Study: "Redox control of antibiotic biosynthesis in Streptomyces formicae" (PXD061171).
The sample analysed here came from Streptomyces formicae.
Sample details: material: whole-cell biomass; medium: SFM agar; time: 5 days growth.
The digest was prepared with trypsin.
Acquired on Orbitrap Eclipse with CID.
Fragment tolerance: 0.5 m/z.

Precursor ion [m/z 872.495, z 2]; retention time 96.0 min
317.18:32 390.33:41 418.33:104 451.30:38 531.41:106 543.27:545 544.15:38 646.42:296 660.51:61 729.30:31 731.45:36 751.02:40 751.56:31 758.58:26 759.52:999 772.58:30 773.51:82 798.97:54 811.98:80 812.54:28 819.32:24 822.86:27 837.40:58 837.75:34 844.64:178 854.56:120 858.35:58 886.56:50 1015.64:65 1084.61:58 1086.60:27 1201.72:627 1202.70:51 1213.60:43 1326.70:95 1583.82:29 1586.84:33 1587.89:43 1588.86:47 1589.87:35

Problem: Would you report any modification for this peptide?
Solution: Yes, report a TMTpro tag on the N-terminus.

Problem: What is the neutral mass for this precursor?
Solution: 1742.975 Da, i.e. (m/z − 1.00728) × 2.

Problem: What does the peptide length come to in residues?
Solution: 13 amino acid residues.

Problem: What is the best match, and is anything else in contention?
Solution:
#1 [+304.2071]-ILELIEADPEAAR, probability 0.99

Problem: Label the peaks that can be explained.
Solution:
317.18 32 y3
390.33 41 a1
418.33 104 b1
451.30 38 none
531.41 106 b2
543.27 545 y5
544.15 38 y5 13C
646.42 296 none
660.51 61 b3
729.30 31 y7
731.45 36 none
751.02 40 none
751.56 31 none
758.58 26 none
759.52 999 none
772.58 30 none
773.51 82 b4
798.97 54 none
811.98 80 none
812.54 28 none
819.32 24 none
822.86 27 none
837.40 58 none
837.75 34 none
844.64 178 none
854.56 120 none
858.35 58 y8
886.56 50 b5
1015.64 65 b6
1084.61 58 y10
1086.60 27 b7
1201.72 627 b8
1202.70 51 b8 13C
1213.60 43 y11
1326.70 95 y12
1583.82 29 none
1586.84 33 none
1587.89 43 none
1588.86 47 none
1589.87 35 none